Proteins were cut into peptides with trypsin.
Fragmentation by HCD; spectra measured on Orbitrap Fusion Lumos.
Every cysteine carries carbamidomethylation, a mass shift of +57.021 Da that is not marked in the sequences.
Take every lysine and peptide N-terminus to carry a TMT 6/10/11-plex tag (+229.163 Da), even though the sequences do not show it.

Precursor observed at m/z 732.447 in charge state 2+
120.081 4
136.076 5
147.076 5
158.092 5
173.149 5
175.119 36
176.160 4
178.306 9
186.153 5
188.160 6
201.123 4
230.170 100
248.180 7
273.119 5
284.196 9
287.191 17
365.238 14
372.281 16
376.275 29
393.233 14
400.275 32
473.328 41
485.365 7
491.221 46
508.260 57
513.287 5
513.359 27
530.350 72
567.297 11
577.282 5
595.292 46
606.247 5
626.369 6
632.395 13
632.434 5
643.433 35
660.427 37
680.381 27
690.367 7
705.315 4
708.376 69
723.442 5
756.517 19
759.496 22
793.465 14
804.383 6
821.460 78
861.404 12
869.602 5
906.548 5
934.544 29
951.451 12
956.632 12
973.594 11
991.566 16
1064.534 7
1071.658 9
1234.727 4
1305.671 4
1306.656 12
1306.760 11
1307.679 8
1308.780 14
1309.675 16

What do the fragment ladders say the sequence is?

A precursor at m/z 732.447 with charge 2+ means a neutral mass of 1462.879 Da.

y ladder from the C-terminus, baseline water + proton = 19.018:
y1 376.275: +357.257 = K(+229.16)
y2 473.328: +97.053 = P
y3 530.350: +57.022 = G
y4 643.433: +113.083 = L/I
y5 756.517: +113.084 = L/I
y6 869.602: +113.085 = L/I
y7 956.632: +87.030 = S
y8 1071.658: +115.026 = D
Remaining mass between the last y ion and MH+: 392.23 = Y with the terminal +229.16

b-ion series, N-terminus onward, starting at 1.007 (a proton):
b1 393.233: +392.226 = Y with the terminal +229.16
b2 508.260: +115.027 = D
b3 595.292: +87.032 = S
b4 708.376: +113.084 = L/I
b5 821.460: +113.084 = L/I
b6 934.544: +113.084 = L/I
b7 991.566: +57.022 = G
Gap between the last b ion and the whole peptide (MH+, less water): 454.31 = maybe K(+229.16) + P; order not shown

It matches YDSLLLGPK, which is 1462.880 Da by calculation. The mass differences alone cannot distinguish L from I.

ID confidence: 99%
Peak labels:
* 136.076 = Imm-Y
* 201.123 = int. SL
* 230.170 = whole tag
* 284.196 = int. LLG
* 365.238 = a1+
* 376.275 = y1+
* 393.233 = b1+
* 473.328 = y2+
* 508.260 = b2+
* 530.350 = y3+
* 567.297 = a3+
* 577.282 = b3-H2O+
* 595.292 = b3+
* 643.433 = y4+
* 680.381 = a4+
* 690.367 = b4-H2O+
* 708.376 = b4+
* 723.442 = precursor-H2O++
* 756.517 = y5+
* 793.465 = a5+
* 821.460 = b5+
* 869.602 = y6+
* 906.548 = a6+
* 934.544 = b6+
* 956.632 = y7+
* 991.566 = b7+
* 1071.658 = y8+